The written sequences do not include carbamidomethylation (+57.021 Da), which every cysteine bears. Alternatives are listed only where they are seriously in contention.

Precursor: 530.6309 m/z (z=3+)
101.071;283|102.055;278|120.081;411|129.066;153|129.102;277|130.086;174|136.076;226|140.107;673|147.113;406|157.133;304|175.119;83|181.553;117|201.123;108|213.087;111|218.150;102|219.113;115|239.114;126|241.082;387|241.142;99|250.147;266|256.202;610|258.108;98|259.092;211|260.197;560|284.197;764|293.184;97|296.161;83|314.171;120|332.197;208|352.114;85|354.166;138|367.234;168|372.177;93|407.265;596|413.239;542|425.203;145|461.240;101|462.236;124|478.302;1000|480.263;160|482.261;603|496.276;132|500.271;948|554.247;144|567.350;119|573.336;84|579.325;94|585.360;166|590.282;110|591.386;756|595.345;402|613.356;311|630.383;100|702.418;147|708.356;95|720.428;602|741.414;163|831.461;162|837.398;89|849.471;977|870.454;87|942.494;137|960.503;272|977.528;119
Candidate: (prop)-KVESLQEEIAFLK
Estimated confidence: possible
Other possibilities: K(prop)VESLQEEIAFLK - possible
The fragments leave the site open.
Source protein: Vimentin (VIM, P08670)
Residues: 223-235
Species: Homo sapiens
Peak labels (first sequence):
101.071: immonium Q
102.055: immonium E
120.081: immonium F
129.102: y1-H2O
130.086: y1-NH3
147.113: y1
157.133: a1
201.123: internal-SL
219.113: internal-AF
241.082: internal-EE-H2O
256.202: a2
258.108: internal-QE
259.092: internal-EE
260.197: y2
284.197: b2
296.161: internal-EIA-H2O
314.171: internal-EIA
332.197: internal-IAF
354.166: internal-EEI-H2O
372.177: internal-EEI
407.265: y3
413.239: b3
461.240: internal-EIAF
478.302: y4
480.263: y8-H2O(2+)
482.261: b4-H2O
500.271: b4
585.360: a5
591.386: y5
595.345: b5-H2O
613.356: b5
702.418: y6-H2O
720.428: y6
741.414: b6
831.461: y7-H2O
849.471: y7
870.454: b7
960.503: y8-NH3
977.528: y8

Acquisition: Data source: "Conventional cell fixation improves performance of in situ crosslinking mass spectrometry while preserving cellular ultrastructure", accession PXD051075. Species listed for the study: Escherichia coli and Homo sapiens. Conditions of this sample: strain: A549; material: cells; treatment: 4% formaldehyde fixation; dose: 1 mM labeling reagent; time: 30 min labeling; medium: Ham's F-12K with 10% FBS. Proteolytic enzyme: trypsin. These are HCD spectra acquired on Orbitrap Eclipse.